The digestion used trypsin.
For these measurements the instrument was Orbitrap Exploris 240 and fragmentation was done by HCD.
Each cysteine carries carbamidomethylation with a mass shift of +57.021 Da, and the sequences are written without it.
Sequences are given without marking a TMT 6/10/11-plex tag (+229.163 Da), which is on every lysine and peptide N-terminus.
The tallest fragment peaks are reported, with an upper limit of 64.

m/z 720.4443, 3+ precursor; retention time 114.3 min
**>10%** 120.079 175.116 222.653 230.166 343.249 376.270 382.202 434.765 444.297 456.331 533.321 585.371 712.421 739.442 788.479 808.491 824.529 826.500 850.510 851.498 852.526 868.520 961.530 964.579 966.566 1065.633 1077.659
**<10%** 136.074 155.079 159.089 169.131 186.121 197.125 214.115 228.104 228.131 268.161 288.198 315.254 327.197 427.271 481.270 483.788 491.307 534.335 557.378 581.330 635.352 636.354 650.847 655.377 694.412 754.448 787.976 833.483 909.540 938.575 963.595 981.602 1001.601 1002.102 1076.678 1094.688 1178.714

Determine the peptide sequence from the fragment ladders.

For the precursor at m/z 720.4443 in charge state 3+, the neutral mass is 2158.311 Da.

Series: y; read from: C-terminus; start: water plus a proton (19.018):
y1 175.116: +156.098 = R
y2 288.198: +113.082 = L/I
y3 444.297: +156.099 = R
y(n) 868.520: +424.223 = residues not identified by this step
y(n) 981.602: +113.082 = L/I
y(n) 1094.688: +113.086 = L/I
What is left from the last y ion to MH+: 1064.63 = residues not identified by this step

Beginning at a proton (1.007), read the b ions from the N-terminus:
b1 343.249: +342.242 = L/I with the terminal +229.16
b2 456.331: +113.082 = L/I
b3 585.371: +129.040 = E
b5 739.442: +154.071 = tentatively G + P, order unknown
b6 852.526: +113.084 = L/I
b7 966.566: +114.040 = N
b8 1065.633: +99.067 = V
b9 1178.714: +113.081 = L/I

These singly charged ions give only part of the sequence: LLE(154.071 Da)LNVLL(424.223 Da)RLR. Leu and Ile weigh the same, so both are written L.

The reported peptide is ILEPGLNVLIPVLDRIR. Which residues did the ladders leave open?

PG weighs 154.074, for the gap of 154.071.
PVLD weighs 424.232, for the gap of 424.223.
Peptide mass: 2158.340 Da (calculated).

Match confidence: 99%
Peak identities:
int(PG) 155.079
int(PV-CO) 169.131
y1 175.116
int(NV-CO) 186.121
int(PV) 197.125
int(NV) 214.115
y3++ 222.653
int(LN) 228.131
tag ion 230.166
int(PGL) 268.161
y2 288.198
a1 315.254
int(LNV) 327.197
b1 343.249
int(PGLN) 382.202
y3-NH3 427.271
y7++ 434.765
y3 444.297
b2 456.331
int(PGLNV) 481.270
y8++ 491.307
a3 557.378
int(PVLDR) 581.330
b3 585.371
y5-NH3 655.377
int(PVLDRI) 694.412
b5 739.442
y6-NH3 754.448
y14++ 787.976
y14++ isotope 788.479
a6 824.529
y7-H2O 850.510
y7-NH3 851.498
b6 852.526
y7 868.520
a7 938.575
y8-H2O 963.595
y8-NH3 964.579
b7 966.566
y8 981.602
b8 1065.633
y9-H2O 1076.678
y9-NH3 1077.659
y9 1094.688
b9 1178.714